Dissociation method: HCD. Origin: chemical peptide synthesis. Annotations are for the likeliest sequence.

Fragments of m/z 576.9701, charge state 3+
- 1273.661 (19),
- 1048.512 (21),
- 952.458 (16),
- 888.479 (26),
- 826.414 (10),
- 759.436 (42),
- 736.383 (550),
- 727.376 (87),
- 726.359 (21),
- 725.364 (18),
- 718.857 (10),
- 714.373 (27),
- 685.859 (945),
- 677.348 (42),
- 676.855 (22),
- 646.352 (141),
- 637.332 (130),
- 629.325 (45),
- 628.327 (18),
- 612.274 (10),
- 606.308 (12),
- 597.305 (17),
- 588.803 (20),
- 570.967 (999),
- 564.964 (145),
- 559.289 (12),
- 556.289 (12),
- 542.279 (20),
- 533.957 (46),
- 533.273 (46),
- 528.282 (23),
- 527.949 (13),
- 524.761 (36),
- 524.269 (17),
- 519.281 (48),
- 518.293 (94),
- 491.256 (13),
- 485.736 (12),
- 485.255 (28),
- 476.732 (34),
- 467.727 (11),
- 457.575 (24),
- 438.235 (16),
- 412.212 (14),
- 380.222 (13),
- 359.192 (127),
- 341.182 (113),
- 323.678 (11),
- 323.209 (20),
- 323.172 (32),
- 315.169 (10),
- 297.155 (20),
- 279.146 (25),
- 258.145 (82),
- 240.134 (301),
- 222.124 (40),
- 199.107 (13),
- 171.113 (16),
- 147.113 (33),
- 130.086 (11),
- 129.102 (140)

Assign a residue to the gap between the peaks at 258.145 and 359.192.
The residue matching the gap of 101.047 is threonine (T), residue mass 101.048.

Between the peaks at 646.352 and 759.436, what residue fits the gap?
Gap of 113.084 observed, consistent with residue mass 113.084 for leucine or isoleucine (L/I).

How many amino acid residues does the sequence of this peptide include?
15 residues.

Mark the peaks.
y(1) 147.113; y(5) 518.293; y(6) 646.352; y(6)(2+) 323.678; y(7) 759.436; y(7)(2+) 380.222; y(8) 888.479; y(9) 1048.512; y(9)(2+) 524.761; y(10)(2+) 588.803; y(11) 1273.661; y(11)(2+) 637.332; y(12)(2+) 685.859; y(12)(3+) 457.575; y(13)(2+) 736.383; y(13)(3+) 491.256; y(14)(3+) 533.957; b(2) 258.145; b(3) 359.192; b(8)(2+) 485.736; b(9)(2+) 542.279; b(10)(2+) 606.308; y(1)-H2O 129.102; y(1)-NH3 130.086; y(6)-NH3 629.325; y(6)-NH3(2+) 315.169; y(11)-H2O(2+) 628.327; y(12)-H2O(2+) 676.855; y(12)-NH3(2+) 677.348; y(13)-H2O(2+) 727.376; b(2)-H2O 240.134; b(3)-H2O 341.182; b(4)-H2O 438.235; b(7)-H2O(2+) 412.212; b(8)-H2O 952.458; b(8)-H2O(2+) 476.732; b(9)-H2O(2+) 533.273; b(10)-H2O(2+) 597.305; precursor-H2O(3+) 570.967; int TP-CO 171.113; int TP 199.107; int PPK 323.209; int PPKC(+57.02)EI 725.364

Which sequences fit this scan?
EKTPPKC(+57.02)EIQGNSLK
Assignment confidence: 0.99
Alternatives: -